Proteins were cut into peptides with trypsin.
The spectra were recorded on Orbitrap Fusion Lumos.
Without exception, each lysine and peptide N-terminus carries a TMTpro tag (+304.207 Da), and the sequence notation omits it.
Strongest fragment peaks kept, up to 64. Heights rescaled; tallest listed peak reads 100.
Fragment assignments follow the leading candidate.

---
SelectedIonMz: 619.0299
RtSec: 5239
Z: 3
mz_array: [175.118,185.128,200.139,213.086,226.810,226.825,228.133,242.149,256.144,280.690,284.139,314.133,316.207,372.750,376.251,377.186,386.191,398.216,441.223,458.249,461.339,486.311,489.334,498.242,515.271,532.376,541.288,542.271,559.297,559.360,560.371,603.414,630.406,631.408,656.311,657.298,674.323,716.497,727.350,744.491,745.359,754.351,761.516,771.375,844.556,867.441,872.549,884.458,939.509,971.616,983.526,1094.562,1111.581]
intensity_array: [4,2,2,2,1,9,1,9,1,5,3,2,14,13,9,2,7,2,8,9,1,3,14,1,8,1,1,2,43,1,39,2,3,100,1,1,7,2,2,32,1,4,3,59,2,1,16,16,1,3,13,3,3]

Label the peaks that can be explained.
175.118 → y1
185.128 → internal-IA
200.139 → internal-QV-CO
213.086 → internal-PD
228.133 → internal-QV
242.149 → internal-LQ
256.144 → internal-PW-CO
284.139 → internal-PW
314.133 → internal-PDT
376.251 → b1
377.186 → y6-H2O++
386.191 → y6++
441.223 → y3-NH3
458.249 → y3
461.339 → a2
489.334 → b2
532.376 → a3
541.288 → y4-H2O
542.271 → y4-NH3
559.297 → y4
560.371 → b3
603.414 → a4
631.408 → b4
656.311 → y5-H2O
657.298 → y5-NH3
674.323 → y5
716.497 → a5
744.491 → b5
754.351 → y6-NH3
771.375 → y6
844.556 → a6
872.549 → b6
884.458 → y7
971.616 → b7
983.526 → y8
1094.562 → y9-NH3
1111.581 → y9

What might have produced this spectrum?
AIAALQVLPDTPWR
Confidence: almost certain, 99%

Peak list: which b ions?
b1, b2, b3, b4, b5, b6 and b7.